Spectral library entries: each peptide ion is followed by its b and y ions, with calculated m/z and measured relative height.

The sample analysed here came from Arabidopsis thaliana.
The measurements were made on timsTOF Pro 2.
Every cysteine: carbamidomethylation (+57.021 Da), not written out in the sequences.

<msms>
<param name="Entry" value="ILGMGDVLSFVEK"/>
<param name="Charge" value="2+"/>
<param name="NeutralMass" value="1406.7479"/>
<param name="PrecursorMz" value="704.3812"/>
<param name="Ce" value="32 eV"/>
<m_z>284.197 375.224 522.292 587.286 799.438 936.504 993.525 1181.587</m_z>
<i>100 89 31 95 19 74 38 77</i>
<ann>"b3" "y3" "y4" "b6" "b8" "y8" "y9" "y11"</ann>
</msms>

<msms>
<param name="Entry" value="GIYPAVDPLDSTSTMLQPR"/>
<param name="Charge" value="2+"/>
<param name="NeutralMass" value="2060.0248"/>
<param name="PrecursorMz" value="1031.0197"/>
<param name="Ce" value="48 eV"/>
<m_z>272.172 334.176 400.230 431.229 601.334 1020.514 1135.541 1345.678 1460.705</m_z>
<i>100 86 63 63 94 78 87 9 46</i>
<ann>"y2" "b3" "y3" "b4" "b6" "y9" "y10" "y12" "y13"</ann>
</msms>

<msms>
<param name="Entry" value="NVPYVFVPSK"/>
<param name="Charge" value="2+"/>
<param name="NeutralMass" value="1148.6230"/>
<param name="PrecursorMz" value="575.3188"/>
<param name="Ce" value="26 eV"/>
<m_z>430.266 573.303 577.334 676.403 839.466 936.519</m_z>
<i>29 67 100 81 81 78</i>
<ann>"y4" "b5" "y5" "y6" "y7" "y8"</ann>
</msms>

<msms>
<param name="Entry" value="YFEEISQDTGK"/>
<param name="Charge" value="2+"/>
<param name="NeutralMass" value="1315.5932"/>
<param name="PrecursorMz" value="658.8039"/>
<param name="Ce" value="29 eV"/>
<m_z>311.139 420.209 440.182 569.224 635.299 748.384 769.340 877.426 1006.469</m_z>
<i>85 100 66 23 95 41 47 61 84</i>
<ann>"b2" "y4" "b3" "b4" "y6" "y7" "b6" "y8" "y9"</ann>
</msms>

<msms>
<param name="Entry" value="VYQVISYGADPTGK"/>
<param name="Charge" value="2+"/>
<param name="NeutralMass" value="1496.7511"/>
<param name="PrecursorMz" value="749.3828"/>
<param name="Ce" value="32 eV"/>
<m_z>391.198 402.235 490.266 517.262 588.299 603.350 645.320 690.382 808.384 895.416 910.467 1008.500 1107.568</m_z>
<i>32 58 41 20 19 39 19 20 9 100 25 25 15</i>
<ann>"b3" "y4" "b4" "y5" "y6" "b5" "y7" "b6" "y8" "y9" "b8" "y10" "y11"</ann>
</msms>

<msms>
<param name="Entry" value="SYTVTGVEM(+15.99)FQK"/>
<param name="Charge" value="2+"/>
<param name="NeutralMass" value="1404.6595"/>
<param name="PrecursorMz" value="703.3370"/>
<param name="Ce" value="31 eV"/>
<m_z>422.240 552.266 569.275 609.288 698.318 708.356 837.399 854.408 955.455 1054.524 1155.571</m_z>
<i>26 85 85 65 52 63 34 51 100 49 49</i>
<ann>"y3" "b5" "y4" "b6" "y5" "b7" "b8" "y7" "y8" "y9" "y10"</ann>
</msms>

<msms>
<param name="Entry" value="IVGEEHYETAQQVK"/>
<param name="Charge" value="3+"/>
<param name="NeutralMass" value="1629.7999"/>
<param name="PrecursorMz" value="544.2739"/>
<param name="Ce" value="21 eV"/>
<m_z>483.748 502.298 573.336 616.799 674.383 681.320 693.320 709.831 759.365 803.426 966.489 1103.548</m_z>
<i>18 13 20 21 13 17 15 100 32 21 13 9</i>
<ann>"y8 2+" "y4" "y5" "y10 2+" "y6" "y11 2+" "b12 2+" "y12 2+" "y13 2+" "y7" "y8" "y9"</ann>
</msms>

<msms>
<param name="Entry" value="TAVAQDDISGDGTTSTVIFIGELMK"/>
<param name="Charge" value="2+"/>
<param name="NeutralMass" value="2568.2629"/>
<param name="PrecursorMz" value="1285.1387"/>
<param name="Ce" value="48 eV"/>
<m_z>278.153 471.256 577.301 586.283 690.385 701.310 814.394 837.454 901.426 950.538 958.448 1073.475 1150.654 1231.544 1237.686 1332.591 1338.734 1668.851</m_z>
<i>65 29 100 50 12 58 57 28 32 22 28 38 40 33 32 52 29 16</i>
<ann>"y2" "b5" "y5" "b6" "y6" "b7" "b8" "y7" "b9" "y8" "b10" "b11" "y10" "b13" "y11" "b14" "y12" "y16"</ann>
</msms>

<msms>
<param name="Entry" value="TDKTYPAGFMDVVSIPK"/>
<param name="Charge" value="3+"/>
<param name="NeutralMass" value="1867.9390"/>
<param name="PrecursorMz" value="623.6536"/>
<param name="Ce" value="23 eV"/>
<m_z>353.674 357.250 444.747 491.237 518.281 543.350 582.310 642.419 663.805 757.445 777.378 813.398 834.399 861.924 888.486 981.468 1035.554</m_z>
<i>63 55 46 13 55 86 48 41 72 53 100 44 45 54 43 64 38</i>
<ann>"b6 2+" "y3" "y8 2+" "b9 2+" "y9 2+" "y5" "y11 2+" "y6" "b12 2+" "y7" "b7" "b15 2+" "b8" "b16 2+" "y8" "b9" "y9"</ann>
</msms>

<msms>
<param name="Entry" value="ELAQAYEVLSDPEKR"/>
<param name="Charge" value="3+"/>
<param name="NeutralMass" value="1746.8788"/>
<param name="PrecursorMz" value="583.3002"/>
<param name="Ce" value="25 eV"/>
<m_z>303.214 529.309 536.785 618.317 653.836 717.865 731.368 753.383 809.925 844.452 904.441 1072.563 1235.627</m_z>
<i>60 36 77 53 62 64 65 100 57 67 11 31 23</i>
<ann>"y2" "y4" "y9 2+" "y10 2+" "y11 2+" "y12 2+" "y6" "y13 2+" "y14 2+" "y7" "b8" "y9" "y10"</ann>
</msms>

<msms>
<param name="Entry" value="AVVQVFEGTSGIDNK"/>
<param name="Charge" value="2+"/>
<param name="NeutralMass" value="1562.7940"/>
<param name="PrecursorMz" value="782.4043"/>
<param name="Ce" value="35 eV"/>
<m_z>270.181 376.183 398.240 497.308 644.377 791.389 830.441 920.432 931.488 1067.500 1166.569 1294.627 1393.696</m_z>
<i>92 80 97 85 100 57 11 50 55 54 93 48 77</i>
<ann>"b3" "y3" "b4" "b5" "b6" "y8" "b8" "y9" "b9" "y10" "y11" "y12" "y13"</ann>
</msms>

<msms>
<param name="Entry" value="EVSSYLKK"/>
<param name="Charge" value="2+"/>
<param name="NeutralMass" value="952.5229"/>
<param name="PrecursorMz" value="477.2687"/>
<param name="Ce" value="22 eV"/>
<m_z>388.292 551.355 638.387 725.419 807.425 824.488</m_z>
<i>50 50 92 100 37 20</i>
<ann>"y3" "y4" "y5" "y6" "b7" "y7"</ann>
</msms>

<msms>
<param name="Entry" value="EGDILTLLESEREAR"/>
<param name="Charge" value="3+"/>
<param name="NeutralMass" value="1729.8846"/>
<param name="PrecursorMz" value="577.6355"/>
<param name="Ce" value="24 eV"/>
<m_z>415.182 438.712 495.254 551.796 602.320 658.862 801.428</m_z>
<i>53 23 68 100 65 55 40</i>
<ann>"b4" "y7 2+" "y8 2+" "y9 2+" "y10 2+" "y11 2+" "y14 2+"</ann>
</msms>